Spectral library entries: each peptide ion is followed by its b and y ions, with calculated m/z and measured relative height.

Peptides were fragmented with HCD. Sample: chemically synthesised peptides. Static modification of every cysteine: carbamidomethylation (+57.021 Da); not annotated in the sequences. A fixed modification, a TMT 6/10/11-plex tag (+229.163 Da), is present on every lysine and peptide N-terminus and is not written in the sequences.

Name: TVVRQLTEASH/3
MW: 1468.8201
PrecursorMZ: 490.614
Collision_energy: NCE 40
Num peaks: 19
156.077 999 y1
243.109 160 y2
314.146 40 y3
331.218 200 b1
343.232 100 b4(2+)
407.261 50 b5(2+)
430.286 430 b2
443.188 10 y4
463.803 50 b6(2+)
471.244 10 y8(2+)
514.327 100 b7(2+)
529.355 110 b3
544.236 20 y5
578.848 500 b8(2+)
614.367 160 b9(2+)
657.883 100 b10(2+)
685.456 20 b4
1139.617 10 y10
1156.689 20 b8

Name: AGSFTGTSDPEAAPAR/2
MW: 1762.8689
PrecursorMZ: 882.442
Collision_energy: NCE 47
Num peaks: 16
175.119 629 y1
246.156 30 y2
301.207 330 b1
343.209 290 y3
358.229 250 b2
414.246 120 y4
445.261 390 b3
485.283 470 y5
592.329 210 b4
614.326 30 y6
693.377 190 b5
711.378 999 y7
750.398 120 b6
851.446 60 b7
938.478 30 b8
1053.505 170 b9

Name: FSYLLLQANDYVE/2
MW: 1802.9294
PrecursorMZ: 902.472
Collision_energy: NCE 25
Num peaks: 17
148.060 80 y1
247.129 370 y2
377.239 30 b1
410.192 100 y3
464.271 40 b2
627.334 120 b3
710.299 70 y6
740.418 430 b4
838.358 70 y7
853.502 999 b5
951.442 40 y8
966.586 929 b6
1094.645 490 b7
1165.682 250 b8
1279.725 70 b9
1394.752 130 b10
1557.815 50 b11

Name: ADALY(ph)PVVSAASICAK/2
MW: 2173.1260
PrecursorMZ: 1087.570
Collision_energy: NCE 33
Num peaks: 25
301.207 190 b1
376.276 370 y1
416.234 999 b2
447.313 180 y2
487.271 460 b3
600.355 609 b4
607.344 410 y3
720.428 130 y4
807.460 230 y5
843.385 969 b5
878.497 180 y6
940.438 20 b6
949.534 160 y7
1036.566 410 y8
1039.506 180 b7
1135.634 160 y9
1138.575 180 b8
1234.703 40 y10
1331.755 739 y11
1367.681 80 b11
1574.785 110 y12
1687.869 60 y13
1758.906 120 y14
1798.865 30 b15
1873.933 30 y15